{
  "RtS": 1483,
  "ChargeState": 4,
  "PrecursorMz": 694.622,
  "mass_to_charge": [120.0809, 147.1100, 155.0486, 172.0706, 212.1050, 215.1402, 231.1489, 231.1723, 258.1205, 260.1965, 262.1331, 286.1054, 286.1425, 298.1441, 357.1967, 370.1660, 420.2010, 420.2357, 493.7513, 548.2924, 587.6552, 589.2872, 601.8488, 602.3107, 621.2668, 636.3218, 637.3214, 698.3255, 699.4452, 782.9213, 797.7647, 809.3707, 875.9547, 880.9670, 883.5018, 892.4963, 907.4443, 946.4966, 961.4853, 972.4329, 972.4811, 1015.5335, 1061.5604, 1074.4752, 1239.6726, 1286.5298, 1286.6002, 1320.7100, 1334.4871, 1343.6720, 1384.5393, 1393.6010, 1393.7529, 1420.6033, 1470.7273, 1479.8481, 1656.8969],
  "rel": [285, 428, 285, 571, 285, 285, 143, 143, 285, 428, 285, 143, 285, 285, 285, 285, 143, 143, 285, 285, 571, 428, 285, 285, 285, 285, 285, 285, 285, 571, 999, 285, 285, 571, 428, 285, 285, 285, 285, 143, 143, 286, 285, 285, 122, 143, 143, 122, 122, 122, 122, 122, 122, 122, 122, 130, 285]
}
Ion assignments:
120.0809	immonium F
147.1100	y1
172.0706	b2
258.1205	a3
260.1965	y2
548.2924	b10-NH3++
587.6552	y16+++
782.9213	y14++
797.7647	y21+++
880.9670	y16++
892.4963	y8
1015.5335	b9
1061.5604	y19++
Putative peptide: GNNVIRPYTPVSDVDQKGTIDFVIK
Probability: 90%
Calculated monoisotopic mass: 2774.4603 Da | Intensity explained: 37% | Bonds covered: 8 of 24 | Neutral mass: 2774.459 Da | Order not shown by the fragments: G1-N2, N3-V4, I5-R6, P7-T9, P10-V11, S12-K17, G18-V23

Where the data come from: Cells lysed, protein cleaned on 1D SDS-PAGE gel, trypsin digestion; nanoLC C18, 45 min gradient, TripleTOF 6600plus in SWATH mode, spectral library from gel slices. The peptides result from digestion with trypsin. The peptides were measured on TripleTOF 6600+.